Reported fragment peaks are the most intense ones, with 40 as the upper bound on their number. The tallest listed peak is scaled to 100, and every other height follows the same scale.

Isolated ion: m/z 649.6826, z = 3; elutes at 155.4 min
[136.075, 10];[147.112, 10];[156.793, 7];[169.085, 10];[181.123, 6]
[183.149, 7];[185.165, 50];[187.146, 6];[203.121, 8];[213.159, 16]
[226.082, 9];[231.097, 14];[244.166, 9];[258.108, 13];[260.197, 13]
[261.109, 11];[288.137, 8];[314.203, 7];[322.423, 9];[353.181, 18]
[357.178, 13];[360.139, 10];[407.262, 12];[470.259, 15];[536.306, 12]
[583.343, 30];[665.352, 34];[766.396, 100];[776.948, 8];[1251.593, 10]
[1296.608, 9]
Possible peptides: {"IVEQLLEENITEEFLK": "99%"}
Molecular formula: C88H143N19O30
Matched intensity: 71%
Protein match: Putative RNA polymerase II subunit B1 CTD phosphatase Rpap2 (Rpap2, Q8VC34)
Position in protein: 61-76
Organism: Mus musculus
Precursor neutral mass: 1946.026 Da
Residues the ladder does not order: I1-V2, E3-Q4, L6-I10
Peak annotations: 147.112 -> y1+ | 185.165 -> a2+ | 213.159 -> b2+ | 231.097 -> int(TE) | 258.108 -> int(EQ) | 260.197 -> y2+ | 314.203 -> a3+ | 357.178 -> int(VEQ) | 360.139 -> int(TEE) | 407.262 -> y3+ | 470.259 -> b4+ | 536.306 -> y4+ | 583.343 -> b5+ | 665.352 -> y5+ | 766.396 -> y6+

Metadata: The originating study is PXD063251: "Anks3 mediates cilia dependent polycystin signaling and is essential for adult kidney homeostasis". Sample source (organism): Mus musculus. The study asks how Anks3 mediates cilia-dependent polycystin signaling in the kidney. Anks3 was immunoprecipitated from primary kidney cell cultures of an inducible Pkd1 conditional mouse line, with (Pkd1 knockout) or without (wild type) in vitro doxycycline induction, three mice each. The Anks3 interactors and phosphorylation changes were compared by label-free proteomics. Conditions of this sample: strain: Pkd1 flox/flox; Pax8rtTA; TetOCre; material: primary kidney cell culture; extract: anti-Anks3 immunoprecipitate, 75 kDa gel band. Proteolysis was carried out with trypsin. What were the spectra measured on? Q Exactive Plus.